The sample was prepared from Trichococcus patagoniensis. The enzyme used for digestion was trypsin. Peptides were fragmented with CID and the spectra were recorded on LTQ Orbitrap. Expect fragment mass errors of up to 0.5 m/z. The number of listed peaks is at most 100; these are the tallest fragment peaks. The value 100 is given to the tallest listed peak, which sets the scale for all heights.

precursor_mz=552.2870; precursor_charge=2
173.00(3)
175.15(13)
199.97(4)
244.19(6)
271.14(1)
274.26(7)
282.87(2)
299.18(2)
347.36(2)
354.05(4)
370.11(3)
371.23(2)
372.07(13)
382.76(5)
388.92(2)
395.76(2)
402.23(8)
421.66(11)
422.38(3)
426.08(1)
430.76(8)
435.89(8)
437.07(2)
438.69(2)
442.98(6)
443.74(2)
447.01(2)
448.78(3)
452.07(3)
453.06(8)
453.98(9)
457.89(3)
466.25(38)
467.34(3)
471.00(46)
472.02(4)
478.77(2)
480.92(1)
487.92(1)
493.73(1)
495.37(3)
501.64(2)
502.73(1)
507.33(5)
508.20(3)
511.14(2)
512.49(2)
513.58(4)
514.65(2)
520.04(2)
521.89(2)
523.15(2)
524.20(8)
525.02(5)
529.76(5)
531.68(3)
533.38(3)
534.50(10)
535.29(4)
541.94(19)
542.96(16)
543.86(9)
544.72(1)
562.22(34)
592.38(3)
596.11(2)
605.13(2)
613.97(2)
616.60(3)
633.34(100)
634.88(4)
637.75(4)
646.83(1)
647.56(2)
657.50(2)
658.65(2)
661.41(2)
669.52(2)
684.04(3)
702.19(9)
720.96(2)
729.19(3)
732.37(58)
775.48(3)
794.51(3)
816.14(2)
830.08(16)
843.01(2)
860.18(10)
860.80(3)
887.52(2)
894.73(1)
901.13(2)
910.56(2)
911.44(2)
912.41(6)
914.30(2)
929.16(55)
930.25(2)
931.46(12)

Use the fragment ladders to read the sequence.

The neutral mass calculated from the precursor m/z 552.2870 and charge 2+ is 1102.559 Da.

Stepping through the y ions from the C-terminus, beginning from water plus a proton (19.018):
y1 175.15: +156.13 = R
y2 274.26: +99.11 = V
y3 402.23: +127.97 = K/Q
y4 562.22: +159.99 = C(+57.02)
y5 633.34: +71.12 = A
y6 732.37: +99.03 = V
y7 860.18: +127.81 = K/Q
y8 931.46: +71.28 = A
From: last y ion; to: whole peptide (MH+); difference: 172.11 = a gap that may be A + T, or D + G (this step gives no order)

The b ions, taken from the N-terminus, build up from a proton (1.007):
b2 173.00: +171.99 = a gap that may be A + T, or D + G (this step gives no order)
b3 244.19: +71.19 = A
b4 372.07: +127.88 = K/Q
b5 471.00: +98.93 = V
b7 702.19: +231.19 = a gap that may be A + C(+57.02) (this step gives no order)
b8 830.08: +127.89 = K/Q
b9 929.16: +99.08 = V
How far from the last b ion to MH+ minus water? 156.40 = R

That gives [171.99 Da]A(K/Q)VAC(cam)(K/Q)VR; these steps do not settle the rest.

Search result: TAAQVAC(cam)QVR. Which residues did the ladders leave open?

- TA: calculated 172.085, observed 171.99
The peptide's calculated mass is 1102.555 Da.

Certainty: 0.99
Peaks accounted for: 173.00 is b2; 175.15 is y1; 244.19 is b3; 274.26 is y2; 354.05 is b4-H2O; 372.07 is b4; 402.23 is y3; 453.98 is b5-NH3; 466.25 is y8 2+; 471.00 is b5; 472.02 is b5 M+1; 524.20 is b6-H2O; 562.22 is y4; 633.34 is y5; 702.19 is b7; 732.37 is y6; 830.08 is b8; 860.18 is y7; 911.44 is b9-H2O; 912.41 is b9-NH3; 929.16 is b9; 930.25 is b9 M+1; 931.46 is y8